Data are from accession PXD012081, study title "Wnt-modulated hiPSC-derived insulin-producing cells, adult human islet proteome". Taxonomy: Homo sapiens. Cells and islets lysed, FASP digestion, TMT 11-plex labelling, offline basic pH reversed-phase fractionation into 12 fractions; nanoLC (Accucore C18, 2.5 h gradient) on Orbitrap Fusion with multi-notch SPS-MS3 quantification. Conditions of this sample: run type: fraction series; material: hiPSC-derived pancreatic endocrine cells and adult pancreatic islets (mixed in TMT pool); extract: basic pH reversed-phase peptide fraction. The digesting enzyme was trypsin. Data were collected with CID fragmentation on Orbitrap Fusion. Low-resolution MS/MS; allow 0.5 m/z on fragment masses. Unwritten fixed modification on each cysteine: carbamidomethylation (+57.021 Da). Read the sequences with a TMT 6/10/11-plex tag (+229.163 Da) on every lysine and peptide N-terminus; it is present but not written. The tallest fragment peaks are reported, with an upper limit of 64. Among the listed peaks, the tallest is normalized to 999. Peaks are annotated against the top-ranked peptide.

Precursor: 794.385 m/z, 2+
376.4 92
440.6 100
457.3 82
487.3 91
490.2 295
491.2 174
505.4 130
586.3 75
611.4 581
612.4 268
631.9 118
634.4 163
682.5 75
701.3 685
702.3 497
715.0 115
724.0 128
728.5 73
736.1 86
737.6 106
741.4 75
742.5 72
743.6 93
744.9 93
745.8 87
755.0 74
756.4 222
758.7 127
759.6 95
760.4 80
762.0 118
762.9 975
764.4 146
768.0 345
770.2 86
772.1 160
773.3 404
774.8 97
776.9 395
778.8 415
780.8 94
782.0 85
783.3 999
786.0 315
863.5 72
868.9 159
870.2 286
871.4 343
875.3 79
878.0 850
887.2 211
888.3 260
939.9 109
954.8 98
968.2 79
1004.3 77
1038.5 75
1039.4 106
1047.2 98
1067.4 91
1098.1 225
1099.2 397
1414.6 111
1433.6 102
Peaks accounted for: {"490.2": "y3", "702.3": "y5", "487.3": "b2", "586.3": "b3", "701.3": "b4", "741.4": "y6-18"}
Ranked matches:
* EQVDQGPDWER (near certain)
Mods: only the fixed ones
Calculated mass: 1586.7528 Da
Matched intensity: 13%
Protein match: Bone morphogenetic protein 4 (BMP4, P12644)
Protein positions: 163-173
Measured neutral mass: 1586.755 Da